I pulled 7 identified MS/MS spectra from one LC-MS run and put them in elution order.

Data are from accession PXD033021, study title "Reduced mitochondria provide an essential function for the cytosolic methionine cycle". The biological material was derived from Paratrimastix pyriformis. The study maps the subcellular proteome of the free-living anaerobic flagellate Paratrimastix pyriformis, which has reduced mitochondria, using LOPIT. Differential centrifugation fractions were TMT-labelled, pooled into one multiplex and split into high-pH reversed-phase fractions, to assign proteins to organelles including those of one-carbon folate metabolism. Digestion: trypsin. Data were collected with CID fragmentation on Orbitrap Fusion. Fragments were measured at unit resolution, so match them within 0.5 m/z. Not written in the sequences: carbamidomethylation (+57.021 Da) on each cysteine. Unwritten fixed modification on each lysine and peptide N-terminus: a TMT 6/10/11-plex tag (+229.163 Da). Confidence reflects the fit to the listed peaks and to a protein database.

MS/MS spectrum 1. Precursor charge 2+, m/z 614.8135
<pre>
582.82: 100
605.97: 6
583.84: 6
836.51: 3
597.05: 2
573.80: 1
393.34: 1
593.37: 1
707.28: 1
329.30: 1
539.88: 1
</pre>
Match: YSQVEM[Oxidation]AR (90%)
Calculated monoisotopic mass: 1227.6121 Da | Explained intensity: 5%
Interpreted peaks:
<pre>
582.82: 100 n/a
605.97: 6 precursor-H2O²⁺
583.84: 6 n/a
836.51: 3 n/a
597.05: 2 n/a
573.80: 1 n/a
393.34: 1 n/a
593.37: 1 n/a
707.28: 1 n/a
329.30: 1 n/a
539.88: 1 n/a
</pre>

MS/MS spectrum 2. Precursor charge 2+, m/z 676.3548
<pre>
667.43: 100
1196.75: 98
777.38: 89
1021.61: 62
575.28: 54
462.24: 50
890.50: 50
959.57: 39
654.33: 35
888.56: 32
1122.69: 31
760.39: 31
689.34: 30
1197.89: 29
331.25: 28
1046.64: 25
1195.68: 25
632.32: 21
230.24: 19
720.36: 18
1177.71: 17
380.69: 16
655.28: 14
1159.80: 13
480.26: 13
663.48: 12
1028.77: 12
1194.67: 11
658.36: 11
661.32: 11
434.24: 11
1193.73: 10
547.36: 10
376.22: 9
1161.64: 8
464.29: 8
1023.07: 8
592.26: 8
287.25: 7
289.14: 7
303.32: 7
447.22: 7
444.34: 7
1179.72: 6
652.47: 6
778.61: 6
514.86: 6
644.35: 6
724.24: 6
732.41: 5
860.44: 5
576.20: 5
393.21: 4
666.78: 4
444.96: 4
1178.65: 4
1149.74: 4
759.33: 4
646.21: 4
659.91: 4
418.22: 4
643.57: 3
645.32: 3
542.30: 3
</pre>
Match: TMLGGAQASMR (99%)
Calculated monoisotopic mass: 1350.6951 Da | Explained intensity: 65%
Interpreted peaks:
<pre>
667.43: 100 precursor-H2O²⁺
1196.75: 98 n/a
777.38: 89 y8
1021.61: 62 y10
575.28: 54 b3
462.24: 50 b2
890.50: 50 y9
959.57: 39 b8
654.33: 35 n/a
888.56: 32 b7
1122.69: 31 n/a
760.39: 31 b6
689.34: 30 b5
1197.89: 29 n/a
331.25: 28 b1
1046.64: 25 b9
1195.68: 25 n/a
632.32: 21 b4
230.24: 19 n/a
720.36: 18 y7
1177.71: 17 b10
380.69: 16 n/a
655.28: 14 n/a
1159.80: 13 b10-H2O
480.26: 13 n/a
663.48: 12 y6
1028.77: 12 n/a
1194.67: 11 n/a
658.36: 11 n/a
661.32: 11 a5
434.24: 11 a2
1193.73: 10 n/a
547.36: 10 a3
376.22: 9 y3-NH3
1161.64: 8 n/a
464.29: 8 y4
1023.07: 8 n/a
592.26: 8 y5
287.25: 7 n/a
289.14: 7 y2-NH3
303.32: 7 a1
447.22: 7 y4-NH3
444.34: 7 b2-H2O
1179.72: 6 n/a
652.47: 6 n/a
778.61: 6 n/a
514.86: 6 n/a
644.35: 6 n/a
724.24: 6 n/a
732.41: 5 a6
860.44: 5 a7
576.20: 5 b3+i
393.21: 4 y3
666.78: 4 n/a
444.96: 4 n/a
1178.65: 4 b10+i
1149.74: 4 n/a
759.33: 4 y8-H2O
646.21: 4 y6-NH3
659.91: 4 n/a
418.22: 4 n/a
643.57: 3 n/a
645.32: 3 n/a
542.30: 3 n/a
</pre>

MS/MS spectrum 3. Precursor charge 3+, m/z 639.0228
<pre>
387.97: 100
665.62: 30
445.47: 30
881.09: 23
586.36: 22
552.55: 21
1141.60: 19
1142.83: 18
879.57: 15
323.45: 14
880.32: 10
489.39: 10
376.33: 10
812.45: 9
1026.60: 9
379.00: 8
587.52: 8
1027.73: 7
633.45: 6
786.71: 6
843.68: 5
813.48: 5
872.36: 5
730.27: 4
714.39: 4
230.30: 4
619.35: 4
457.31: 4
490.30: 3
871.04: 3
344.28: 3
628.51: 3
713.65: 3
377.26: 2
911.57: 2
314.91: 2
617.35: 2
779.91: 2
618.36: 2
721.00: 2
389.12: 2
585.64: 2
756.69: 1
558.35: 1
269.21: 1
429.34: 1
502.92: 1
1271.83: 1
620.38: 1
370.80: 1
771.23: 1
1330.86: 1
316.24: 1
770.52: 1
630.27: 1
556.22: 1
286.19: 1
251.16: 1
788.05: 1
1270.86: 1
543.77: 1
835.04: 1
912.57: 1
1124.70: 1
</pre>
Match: NLEPEVDDERLK (99%)
Calculated monoisotopic mass: 1914.0464 Da | Explained intensity: 67%
Interpreted peaks:
<pre>
387.97: 100 y4²⁺
665.62: 30 y9²⁺
445.47: 30 y5²⁺
881.09: 23 n/a
586.36: 22 b3
552.55: 21 y7²⁺
1141.60: 19 b8
1142.83: 18 n/a
879.57: 15 n/a
323.45: 14 y3²⁺
880.32: 10 n/a
489.39: 10 y2
376.33: 10 y1
812.45: 9 b5
1026.60: 9 b7
379.00: 8 n/a
587.52: 8 b3+i
1027.73: 7 n/a
633.45: 6 n/a
786.71: 6 y11²⁺
843.68: 5 n/a
813.48: 5 b5+i
872.36: 5 n/a
730.27: 4 y10²⁺
714.39: 4 n/a
230.30: 4 n/a
619.35: 4 n/a
457.31: 4 b2
490.30: 3 y2+i
871.04: 3 n/a
344.28: 3 b1
628.51: 3 y3-NH3
713.65: 3 n/a
377.26: 2 y1+i
911.57: 2 b6
314.91: 2 n/a
617.35: 2 n/a
779.91: 2 n/a
618.36: 2 n/a
721.00: 2 n/a
389.12: 2 n/a
585.64: 2 n/a
756.69: 1 n/a
558.35: 1 n/a
269.21: 1 n/a
429.34: 1 n/a
502.92: 1 n/a
1271.83: 1 n/a
620.38: 1 n/a
370.80: 1 n/a
771.23: 1 n/a
1330.86: 1 n/a
316.24: 1 n/a
770.52: 1 n/a
630.27: 1 n/a
556.22: 1 n/a
286.19: 1 n/a
251.16: 1 n/a
788.05: 1 n/a
1270.86: 1 n/a
543.77: 1 n/a
835.04: 1 n/a
912.57: 1 b6+i
1124.70: 1 n/a
</pre>

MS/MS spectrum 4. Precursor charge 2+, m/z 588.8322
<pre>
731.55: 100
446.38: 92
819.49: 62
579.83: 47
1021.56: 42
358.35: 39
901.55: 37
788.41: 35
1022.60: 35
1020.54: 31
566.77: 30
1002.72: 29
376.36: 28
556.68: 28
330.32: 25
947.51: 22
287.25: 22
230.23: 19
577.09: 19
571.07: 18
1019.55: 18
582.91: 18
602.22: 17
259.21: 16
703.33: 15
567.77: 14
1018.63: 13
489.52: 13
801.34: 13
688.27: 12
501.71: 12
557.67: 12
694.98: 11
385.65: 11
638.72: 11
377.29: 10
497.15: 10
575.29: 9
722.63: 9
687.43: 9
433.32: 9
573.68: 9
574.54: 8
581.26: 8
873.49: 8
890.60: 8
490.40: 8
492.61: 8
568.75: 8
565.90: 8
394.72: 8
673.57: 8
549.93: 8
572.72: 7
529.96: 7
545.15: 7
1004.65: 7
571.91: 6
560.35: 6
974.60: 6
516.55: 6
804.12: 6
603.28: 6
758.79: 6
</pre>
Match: GAPFEGLTR (99%)
Calculated monoisotopic mass: 1175.6502 Da | Explained intensity: 48%
Interpreted peaks:
<pre>
731.55: 100 b5
446.38: 92 y4
819.49: 62 y7
579.83: 47 precursor-H2O²⁺
1021.56: 42 n/a
358.35: 39 b2
901.55: 37 b7
788.41: 35 b6
1022.60: 35 n/a
1020.54: 31 n/a
566.77: 30 n/a
1002.72: 29 b8
376.36: 28 n/a
556.68: 28 n/a
330.32: 25 a2
947.51: 22 n/a
287.25: 22 b1
230.23: 19 n/a
577.09: 19 n/a
571.07: 18 n/a
1019.55: 18 n/a
582.91: 18 n/a
602.22: 17 b4
259.21: 16 a1 or y2-NH3
703.33: 15 n/a
567.77: 14 n/a
1018.63: 13 n/a
489.52: 13 n/a
801.34: 13 n/a
688.27: 12 n/a
501.71: 12 n/a
557.67: 12 n/a
694.98: 11 n/a
385.65: 11 n/a
638.72: 11 n/a
377.29: 10 n/a
497.15: 10 n/a
575.29: 9 y5
722.63: 9 y6
687.43: 9 n/a
433.32: 9 n/a
573.68: 9 n/a
574.54: 8 n/a
581.26: 8 n/a
873.49: 8 y8-NH3 or a7
890.60: 8 y8
490.40: 8 n/a
492.61: 8 n/a
568.75: 8 n/a
565.90: 8 n/a
394.72: 8 n/a
673.57: 8 n/a
549.93: 8 n/a
572.72: 7 n/a
529.96: 7 n/a
545.15: 7 n/a
1004.65: 7 n/a
571.91: 6 n/a
560.35: 6 n/a
974.60: 6 a8
516.55: 6 n/a
804.12: 6 n/a
603.28: 6 b4+i
758.79: 6 n/a
</pre>

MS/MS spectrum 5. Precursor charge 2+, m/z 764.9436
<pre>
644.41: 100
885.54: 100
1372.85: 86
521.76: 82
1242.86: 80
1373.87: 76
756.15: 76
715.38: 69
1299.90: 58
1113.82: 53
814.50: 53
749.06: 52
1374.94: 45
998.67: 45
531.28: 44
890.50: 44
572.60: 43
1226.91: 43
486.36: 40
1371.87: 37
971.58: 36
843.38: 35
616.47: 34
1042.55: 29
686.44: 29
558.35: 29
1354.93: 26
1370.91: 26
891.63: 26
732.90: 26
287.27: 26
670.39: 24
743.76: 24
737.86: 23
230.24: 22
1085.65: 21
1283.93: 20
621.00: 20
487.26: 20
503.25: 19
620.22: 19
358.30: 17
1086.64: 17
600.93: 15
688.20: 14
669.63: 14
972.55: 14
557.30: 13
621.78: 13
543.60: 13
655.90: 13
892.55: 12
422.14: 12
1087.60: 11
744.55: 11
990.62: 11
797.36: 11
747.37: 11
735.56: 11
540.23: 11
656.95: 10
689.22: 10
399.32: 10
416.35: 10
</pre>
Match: GPFLAQQAALGAR (99%)
Calculated monoisotopic mass: 1527.8725 Da | Explained intensity: 48%
Interpreted peaks:
<pre>
644.41: 100 b4
885.54: 100 y9
1372.85: 86 n/a
521.76: 82 n/a
1242.86: 80 y12
1373.87: 76 n/a
756.15: 76 precursor-H2O²⁺
715.38: 69 b5
1299.90: 58 n/a
1113.82: 53 b9
814.50: 53 y8
749.06: 52 n/a
1374.94: 45 n/a
998.67: 45 y10
531.28: 44 b3
890.50: 44 n/a
572.60: 43 n/a
1226.91: 43 b10
486.36: 40 n/a
1371.87: 37 n/a
971.58: 36 b7
843.38: 35 b6
616.47: 34 a4
1042.55: 29 b8
686.44: 29 y7
558.35: 29 y6
1354.93: 26 b12
1370.91: 26 n/a
891.63: 26 n/a
732.90: 26 n/a
287.27: 26 b1
670.39: 24 n/a
743.76: 24 n/a
737.86: 23 n/a
230.24: 22 n/a
1085.65: 21 n/a
1283.93: 20 b11
621.00: 20 n/a
487.26: 20 n/a
503.25: 19 a3
620.22: 19 n/a
358.30: 17 n/a
1086.64: 17 n/a
600.93: 15 n/a
688.20: 14 n/a
669.63: 14 n/a
972.55: 14 b7+i
557.30: 13 n/a
621.78: 13 n/a
543.60: 13 n/a
655.90: 13 n/a
892.55: 12 n/a
422.14: 12 n/a
1087.60: 11 n/a
744.55: 11 n/a
990.62: 11 n/a
797.36: 11 n/a
747.37: 11 n/a
735.56: 11 n/a
540.23: 11 n/a
656.95: 10 n/a
689.22: 10 n/a
399.32: 10 y4-NH3
416.35: 10 y4
</pre>

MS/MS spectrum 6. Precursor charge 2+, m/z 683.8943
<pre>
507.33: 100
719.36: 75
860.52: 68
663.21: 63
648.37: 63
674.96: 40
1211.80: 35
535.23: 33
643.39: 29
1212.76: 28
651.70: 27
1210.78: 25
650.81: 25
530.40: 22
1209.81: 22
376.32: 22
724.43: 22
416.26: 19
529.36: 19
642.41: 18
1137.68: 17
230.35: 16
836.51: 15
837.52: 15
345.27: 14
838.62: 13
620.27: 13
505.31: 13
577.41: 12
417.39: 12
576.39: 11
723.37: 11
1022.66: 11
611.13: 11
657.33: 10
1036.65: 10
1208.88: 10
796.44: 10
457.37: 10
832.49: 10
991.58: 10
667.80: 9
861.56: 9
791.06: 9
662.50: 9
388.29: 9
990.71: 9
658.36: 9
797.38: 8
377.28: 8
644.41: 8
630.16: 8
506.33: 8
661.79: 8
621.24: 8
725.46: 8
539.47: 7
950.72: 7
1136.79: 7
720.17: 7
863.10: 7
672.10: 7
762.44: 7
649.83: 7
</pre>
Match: TGFIPDMK (98%)
Calculated monoisotopic mass: 1365.7732 Da | Explained intensity: 39%
Interpreted peaks:
<pre>
507.33: 100 y2 or a3
719.36: 75 y4
860.52: 68 b6
663.21: 63 n/a
648.37: 63 b4
674.96: 40 precursor-H2O²⁺
1211.80: 35 n/a
535.23: 33 b3
643.39: 29 n/a
1212.76: 28 n/a
651.70: 27 n/a
1210.78: 25 n/a
650.81: 25 n/a
530.40: 22 n/a
1209.81: 22 n/a
376.32: 22 y1
724.43: 22 n/a
416.26: 19 n/a
529.36: 19 n/a
642.41: 18 n/a
1137.68: 17 n/a
230.35: 16 n/a
836.51: 15 n/a
837.52: 15 n/a
345.27: 14 n/a
838.62: 13 n/a
620.27: 13 n/a
505.31: 13 n/a
577.41: 12 n/a
417.39: 12 n/a
576.39: 11 n/a
723.37: 11 n/a
1022.66: 11 n/a
611.13: 11 n/a
657.33: 10 n/a
1036.65: 10 y7
1208.88: 10 n/a
796.44: 10 n/a
457.37: 10 n/a
832.49: 10 y5
991.58: 10 b7
667.80: 9 n/a
861.56: 9 b6+i
791.06: 9 n/a
662.50: 9 n/a
388.29: 9 b2
990.71: 9 n/a
658.36: 9 n/a
797.38: 8 n/a
377.28: 8 y1+i
644.41: 8 n/a
630.16: 8 n/a
506.33: 8 n/a
661.79: 8 n/a
621.24: 8 n/a
725.46: 8 n/a
539.47: 7 n/a
950.72: 7 n/a
1136.79: 7 n/a
720.17: 7 y4+i
863.10: 7 n/a
672.10: 7 n/a
762.44: 7 n/a
649.83: 7 n/a
</pre>

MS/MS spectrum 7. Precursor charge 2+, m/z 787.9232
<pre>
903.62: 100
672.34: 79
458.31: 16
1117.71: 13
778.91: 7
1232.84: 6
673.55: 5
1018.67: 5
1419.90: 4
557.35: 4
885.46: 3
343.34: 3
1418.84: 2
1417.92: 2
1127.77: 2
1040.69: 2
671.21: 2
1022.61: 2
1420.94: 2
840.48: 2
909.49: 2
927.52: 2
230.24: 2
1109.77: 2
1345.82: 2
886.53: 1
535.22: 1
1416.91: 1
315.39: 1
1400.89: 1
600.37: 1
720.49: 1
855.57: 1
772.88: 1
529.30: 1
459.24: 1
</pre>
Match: LDVDPASISWSR (99%)
Calculated monoisotopic mass: 1573.8303 Da | Explained intensity: 86%
Interpreted peaks:
<pre>
903.62: 100 y8
672.34: 79 b4
458.31: 16 b2
1117.71: 13 y10
778.91: 7 precursor-H2O²⁺
1232.84: 6 y11
673.55: 5 n/a
1018.67: 5 y9
1419.90: 4 n/a
557.35: 4 b3
885.46: 3 y8-H2O
343.34: 3 b1
1418.84: 2 n/a
1417.92: 2 n/a
1127.77: 2 b9
1040.69: 2 b8
671.21: 2 n/a
1022.61: 2 n/a
1420.94: 2 n/a
840.48: 2 n/a
909.49: 2 n/a
927.52: 2 n/a
230.24: 2 n/a
1109.77: 2 n/a
1345.82: 2 n/a
886.53: 1 n/a
535.22: 1 n/a
1416.91: 1 n/a
315.39: 1 n/a
1400.89: 1 b11
600.37: 1 n/a
720.49: 1 n/a
855.57: 1 n/a
772.88: 1 n/a
529.30: 1 n/a
459.24: 1 b2+i
</pre>